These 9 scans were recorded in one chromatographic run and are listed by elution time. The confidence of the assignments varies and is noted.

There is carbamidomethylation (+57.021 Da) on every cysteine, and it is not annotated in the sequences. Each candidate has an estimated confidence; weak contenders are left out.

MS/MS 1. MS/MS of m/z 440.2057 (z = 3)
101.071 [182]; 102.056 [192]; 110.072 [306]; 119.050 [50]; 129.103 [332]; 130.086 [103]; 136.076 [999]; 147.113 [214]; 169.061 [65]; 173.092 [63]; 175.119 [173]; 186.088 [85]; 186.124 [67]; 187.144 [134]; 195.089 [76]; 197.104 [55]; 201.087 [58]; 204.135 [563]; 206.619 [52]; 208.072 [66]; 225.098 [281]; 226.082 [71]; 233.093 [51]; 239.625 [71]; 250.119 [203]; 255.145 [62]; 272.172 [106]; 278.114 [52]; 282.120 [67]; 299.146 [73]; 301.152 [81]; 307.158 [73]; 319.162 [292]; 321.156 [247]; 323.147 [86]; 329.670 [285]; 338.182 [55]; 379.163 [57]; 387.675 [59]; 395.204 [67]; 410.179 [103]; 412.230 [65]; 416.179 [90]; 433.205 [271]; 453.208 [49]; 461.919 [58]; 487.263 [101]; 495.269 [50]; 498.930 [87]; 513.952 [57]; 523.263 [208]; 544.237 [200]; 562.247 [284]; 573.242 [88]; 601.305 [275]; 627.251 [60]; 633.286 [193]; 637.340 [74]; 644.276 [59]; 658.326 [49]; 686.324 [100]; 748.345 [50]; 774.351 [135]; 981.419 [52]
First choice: ISHGQYAENN(+0.98)GK, probability 98%
Calculated mass: 1317.5949 Da | Error: +0.2 ppm | Order not shown by the fragments: I1-H3
What each peak is: 101.071 Q immonium, 102.056 E immonium, 110.072 H immonium, 129.103 y1-H2O, 130.086 y1-NH3, 136.076 Y immonium, 147.113 y1, 173.092 internal-AE-CO, 186.088 internal-GQ, 186.124 y2-H2O, 195.089 internal-HG, 197.104 internal-SH-CO, 201.087 internal-AE, 204.135 y2, 225.098 internal-SH, 282.120 internal-SHG, 301.152 y3-H2O, 319.162 y3, 323.147 internal-HGQ, 338.182 b3, 395.204 b4, 410.179 internal-SHGQ, 416.179 y4-NH3, 433.205 y4, 495.269 a5, 523.263 b5, 544.237 y5-H2O, 562.247 y5, 633.286 y6, 686.324 b6

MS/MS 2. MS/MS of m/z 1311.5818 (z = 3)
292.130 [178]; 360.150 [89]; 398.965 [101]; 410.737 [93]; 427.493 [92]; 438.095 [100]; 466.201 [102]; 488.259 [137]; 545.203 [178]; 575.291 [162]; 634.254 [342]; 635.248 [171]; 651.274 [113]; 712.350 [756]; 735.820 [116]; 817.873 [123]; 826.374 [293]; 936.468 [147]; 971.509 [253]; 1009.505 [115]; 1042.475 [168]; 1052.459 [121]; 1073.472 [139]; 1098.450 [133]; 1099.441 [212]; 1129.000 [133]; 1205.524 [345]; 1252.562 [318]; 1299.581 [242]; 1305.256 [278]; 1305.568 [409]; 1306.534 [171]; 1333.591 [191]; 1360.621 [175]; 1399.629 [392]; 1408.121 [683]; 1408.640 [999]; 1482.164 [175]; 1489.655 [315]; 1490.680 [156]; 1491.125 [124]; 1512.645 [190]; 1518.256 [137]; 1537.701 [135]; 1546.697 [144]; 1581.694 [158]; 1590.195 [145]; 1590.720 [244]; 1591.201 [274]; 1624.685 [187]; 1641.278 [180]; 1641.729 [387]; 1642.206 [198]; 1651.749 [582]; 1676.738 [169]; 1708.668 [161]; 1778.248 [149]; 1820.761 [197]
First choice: QYSSNATSNYPSQTQQYQQQQHQYQSDHSNAQR at M+2, probability 85%; or another sequence or form, probability 15%
Calculated mass: 3929.6974 Da | Order not shown by the fragments: Q1-Y2, N5-A6, P11-Q16, Y17-Q21, Q25-D27, N30-R33
What each peak is: 292.130 b2, 360.150 internal-SSNA, 466.201 b4, 488.259 y4, 575.291 y5, 634.254 b6-NH3, 651.274 b6, 712.350 y6, 735.820 y12²⁺, 1042.475 y9, 1073.472 y17²⁺, 1098.450 b10-H2O, 1099.441 b10-NH3, 1129.000 y18-NH3²⁺, 1205.524 y10, 1299.581 b22²⁺, 1305.256 parent-NH3³⁺, 1333.591 y11, 1399.629 y23-NH3²⁺, 1408.121 y23²⁺, 1489.655 y24²⁺, 1512.645 b14-NH3, 1537.701 y25-H2O²⁺, 1546.697 y25²⁺, 1581.694 y13-NH3, 1590.195 y26²⁺

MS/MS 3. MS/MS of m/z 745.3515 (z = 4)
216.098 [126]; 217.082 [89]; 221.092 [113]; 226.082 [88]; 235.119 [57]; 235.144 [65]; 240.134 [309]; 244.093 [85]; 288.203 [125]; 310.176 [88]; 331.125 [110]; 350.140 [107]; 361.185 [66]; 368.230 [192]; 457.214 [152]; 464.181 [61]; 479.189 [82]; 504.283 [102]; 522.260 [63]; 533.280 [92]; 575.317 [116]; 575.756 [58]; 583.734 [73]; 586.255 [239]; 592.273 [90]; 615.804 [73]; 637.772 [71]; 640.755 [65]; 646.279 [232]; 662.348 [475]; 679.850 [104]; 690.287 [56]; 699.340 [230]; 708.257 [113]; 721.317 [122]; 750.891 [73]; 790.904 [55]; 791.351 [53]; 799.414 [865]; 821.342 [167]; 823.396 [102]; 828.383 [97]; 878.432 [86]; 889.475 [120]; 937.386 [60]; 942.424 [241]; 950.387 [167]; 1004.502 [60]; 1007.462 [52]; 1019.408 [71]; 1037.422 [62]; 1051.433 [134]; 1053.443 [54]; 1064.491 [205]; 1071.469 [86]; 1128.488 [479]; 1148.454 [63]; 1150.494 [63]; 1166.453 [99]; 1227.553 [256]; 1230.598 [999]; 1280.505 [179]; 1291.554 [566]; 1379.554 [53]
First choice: NDPHDEIESENVPAAKPEDNISASELR at M+2, probability 99%
Calculated mass: 2975.3745 Da | Order not shown by the fragments: N1-E6, P17-E18, N20-I21, S24-E25, L26-R27
What each peak is: 216.098 internal-EN-CO, 217.082 internal-ES, 226.082 internal-EN-H2O, 235.119 internal-PH, 240.134 internal-PAA, 244.093 internal-EN, 288.203 y2, 331.125 internal-SEN, 368.230 internal-PAAK, 479.189 internal-PHDE, 504.283 y4, 533.280 y15³⁺, 575.317 y5, 583.734 b10²⁺, 592.273 internal-PHDEI, 615.804 y11²⁺, 640.755 b11²⁺, 662.348 y6, 679.850 y12²⁺, 690.287 b12²⁺, 708.257 b6, 721.317 internal-PHDEIE, 750.891 y14²⁺, 790.904 y15-NH3²⁺, 799.414 y15²⁺, 821.342 b7, 889.475 y8, 950.387 b8, 1004.502 y9, 1019.408 b9-H2O, 1037.422 b9, 1148.454 b10-H2O, 1166.453 b10, 1230.598 y11, 1280.505 b11

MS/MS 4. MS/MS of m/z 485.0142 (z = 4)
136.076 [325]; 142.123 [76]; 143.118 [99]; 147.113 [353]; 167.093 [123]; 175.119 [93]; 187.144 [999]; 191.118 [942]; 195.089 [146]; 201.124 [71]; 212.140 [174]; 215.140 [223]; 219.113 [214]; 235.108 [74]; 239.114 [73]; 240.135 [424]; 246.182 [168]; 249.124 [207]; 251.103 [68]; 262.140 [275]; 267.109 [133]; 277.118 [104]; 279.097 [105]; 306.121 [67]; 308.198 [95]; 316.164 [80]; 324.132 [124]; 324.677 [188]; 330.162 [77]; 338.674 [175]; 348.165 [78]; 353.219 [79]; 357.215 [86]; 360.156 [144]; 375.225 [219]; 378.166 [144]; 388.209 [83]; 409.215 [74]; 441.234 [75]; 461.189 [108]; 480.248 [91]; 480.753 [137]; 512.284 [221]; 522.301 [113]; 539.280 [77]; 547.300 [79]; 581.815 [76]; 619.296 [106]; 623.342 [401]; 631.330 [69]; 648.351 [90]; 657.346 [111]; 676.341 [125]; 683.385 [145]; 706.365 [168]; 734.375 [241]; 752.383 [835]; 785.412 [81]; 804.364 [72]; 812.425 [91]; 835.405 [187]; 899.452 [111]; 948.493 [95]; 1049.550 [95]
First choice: (+26.02)-VNLEGHVLTIEGHHEVK, probability 90%
Calculated mass: 1936.0167 Da | Error: +5.7 ppm | Order not shown by the fragments: V1-N2, E4-G5, L8-T9, G12-H13
What each peak is: 147.113 y1, 212.140 a2, 240.135 b2, 246.182 y2, 306.121 internal-EGH-H2O, 324.132 internal-EGH, 330.162 b6-NH3²⁺, 338.674 b6²⁺, 353.219 b3, 357.215 y3-H2O, 375.225 y3, 388.209 b7²⁺, 461.189 internal-EGHH, 480.753 parent-NH3⁴⁺, 512.284 y4, 539.280 b5, 581.815 y10²⁺, 631.330 y5-H2O, 648.351 a6, 676.341 b6, 706.365 y6, 835.405 y7, 948.493 y8

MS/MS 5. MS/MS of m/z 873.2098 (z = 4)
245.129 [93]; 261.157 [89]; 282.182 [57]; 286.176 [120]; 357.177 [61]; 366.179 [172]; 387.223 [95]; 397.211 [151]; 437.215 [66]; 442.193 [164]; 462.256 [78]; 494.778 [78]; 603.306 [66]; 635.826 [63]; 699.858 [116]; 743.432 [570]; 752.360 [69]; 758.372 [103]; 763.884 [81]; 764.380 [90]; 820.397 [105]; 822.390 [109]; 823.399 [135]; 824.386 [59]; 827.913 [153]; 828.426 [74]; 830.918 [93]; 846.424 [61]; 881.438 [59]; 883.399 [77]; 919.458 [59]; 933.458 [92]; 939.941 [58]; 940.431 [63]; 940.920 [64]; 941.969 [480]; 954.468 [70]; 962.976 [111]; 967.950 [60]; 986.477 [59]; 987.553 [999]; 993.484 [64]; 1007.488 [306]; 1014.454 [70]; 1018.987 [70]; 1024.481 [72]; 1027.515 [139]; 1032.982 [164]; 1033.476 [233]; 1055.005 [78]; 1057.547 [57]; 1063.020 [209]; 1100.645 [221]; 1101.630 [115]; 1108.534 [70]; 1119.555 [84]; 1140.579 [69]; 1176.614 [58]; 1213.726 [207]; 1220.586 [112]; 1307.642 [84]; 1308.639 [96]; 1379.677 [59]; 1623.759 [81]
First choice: SVVTSQENDDAVQHLPTENPIILPFPAIDLSK at M+2, probability 85%; or another sequence or form, probability 15%
Calculated mass: 3486.7882 Da | Order not shown by the fragments: S1-V3, S5-L15, P16-N19, P20-I21, P24-F25, P26-I28, D29-K32
What each peak is: 282.182 internal-PAI, 286.176 b3, 387.223 b4, 397.211 internal-PAID, 442.193 internal-PTEN, 462.256 y4, 743.432 y7, 987.553 y9, 1024.481 b19-NH3²⁺, 1032.982 b19²⁺, 1033.476 b19²⁺+i, 1100.645 y10, 1213.726 y11, 1623.759 b15

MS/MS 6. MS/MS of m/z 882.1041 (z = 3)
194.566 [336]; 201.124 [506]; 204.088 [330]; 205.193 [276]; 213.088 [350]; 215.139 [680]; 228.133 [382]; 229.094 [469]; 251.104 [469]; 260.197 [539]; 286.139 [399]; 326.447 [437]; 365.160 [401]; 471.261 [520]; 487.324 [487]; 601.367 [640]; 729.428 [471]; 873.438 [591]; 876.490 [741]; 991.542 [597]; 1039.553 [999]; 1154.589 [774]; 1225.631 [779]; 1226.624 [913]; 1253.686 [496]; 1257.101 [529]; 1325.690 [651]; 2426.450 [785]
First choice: GLTNYNEVADELVADYFQNNLIK at M+1, probability 70%; or GLTNYN(+0.98)EVADELVADYFQNNLIK, probability 10%; or GLTN(+0.98)YNEVADELVADYFQNNLIK, probability 5%
Either deamidation, or the instrument picked a heavier isotope.
What each peak is under the best match: 260.197 y2, 286.139 internal-VAD, 487.324 y4, 601.367 y5, 729.428 y6, 876.490 y7, 1039.553 y8, 1154.589 y9, 1225.631 y10, 1226.624 y10+i

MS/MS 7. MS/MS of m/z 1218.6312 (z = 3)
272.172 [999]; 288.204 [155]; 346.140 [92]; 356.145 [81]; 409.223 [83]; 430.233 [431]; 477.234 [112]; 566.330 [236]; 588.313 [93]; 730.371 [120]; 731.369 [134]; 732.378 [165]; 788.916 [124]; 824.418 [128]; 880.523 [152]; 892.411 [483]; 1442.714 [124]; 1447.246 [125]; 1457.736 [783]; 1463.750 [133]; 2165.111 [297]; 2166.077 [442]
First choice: DTFLKPDFTALDVIAFGSSGIPAGINIPNYDDIR at M+1, probability 60%; or another sequence or form, probability 40%
What each peak is: 288.204 y2, 346.140 b3-H2O, 477.234 b4, 566.330 internal-PAGINI, 588.313 b5-NH3, 732.378 b13²⁺, 788.916 b14²⁺, 892.411 y7, 1457.736 y13, 1463.750 b13

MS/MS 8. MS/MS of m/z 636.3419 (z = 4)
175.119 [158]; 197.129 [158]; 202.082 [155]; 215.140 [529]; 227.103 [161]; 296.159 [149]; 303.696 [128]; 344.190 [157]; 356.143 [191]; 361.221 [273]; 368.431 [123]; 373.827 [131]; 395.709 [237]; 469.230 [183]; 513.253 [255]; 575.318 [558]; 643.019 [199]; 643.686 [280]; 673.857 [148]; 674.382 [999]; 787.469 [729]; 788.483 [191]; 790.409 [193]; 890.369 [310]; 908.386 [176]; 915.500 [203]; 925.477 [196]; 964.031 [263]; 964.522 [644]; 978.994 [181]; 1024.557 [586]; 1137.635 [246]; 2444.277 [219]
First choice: ELASN(+0.98)VPEELIAHIVGLIEHNSR at M+1, probability 75%; or ELASNVPEELIAHIVGLIEHNSR at M+2, probability 15%
Either deamidation, or the instrument picked a heavier isotope.
What each peak is under the best match: 175.119 y1, 215.140 a2, 296.159 b3-H2O, 356.143 internal-PEE, 469.230 internal-PEEL, 513.253 y4, 643.019 y17³⁺, 915.500 y16²⁺, 925.477 y8, 964.031 y17²⁺, 1024.557 y9, 1137.635 y10

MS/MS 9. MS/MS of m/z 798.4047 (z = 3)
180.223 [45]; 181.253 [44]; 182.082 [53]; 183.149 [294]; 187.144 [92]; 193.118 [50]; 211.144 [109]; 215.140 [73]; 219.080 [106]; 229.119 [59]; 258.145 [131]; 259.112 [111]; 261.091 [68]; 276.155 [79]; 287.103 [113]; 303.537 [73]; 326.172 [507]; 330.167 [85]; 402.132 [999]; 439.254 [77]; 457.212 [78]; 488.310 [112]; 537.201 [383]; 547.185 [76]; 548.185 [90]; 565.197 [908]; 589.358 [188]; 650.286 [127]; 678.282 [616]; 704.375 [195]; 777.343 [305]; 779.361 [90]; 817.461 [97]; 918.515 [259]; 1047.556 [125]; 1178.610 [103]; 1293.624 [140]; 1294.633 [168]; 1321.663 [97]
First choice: (+26.02)-EMDYIVLPIDMETIDTLVEK, probability 90%
Calculated mass: 2392.1794 Da | Error: +5.4 ppm | Order not shown by the fragments: E1-M2, L7-I9, L17-V18, E19-K20
What each peak is: 183.149 internal-LP-CO, 187.144 internal-TI-CO, 211.144 internal-LP, 215.140 internal-TI, 229.119 internal-ID, 258.145 y2-H2O, 259.112 a2, 261.091 internal-ME, 276.155 y2, 287.103 b2, 326.172 internal-PID, 330.167 internal-TID, 402.132 b3, 439.254 internal-LPID, 457.212 internal-PIDM, 488.310 y4, 537.201 a4, 547.185 b4-H2O, 565.197 b4, 589.358 y5, 650.286 a5, 678.282 b5, 704.375 y6, 777.343 b6, 817.461 y7, 918.515 y8, 1047.556 y9, 1178.610 y10, 1293.624 y11, 1294.633 y11+i

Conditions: The protease used was trypsin. These are HCD spectra.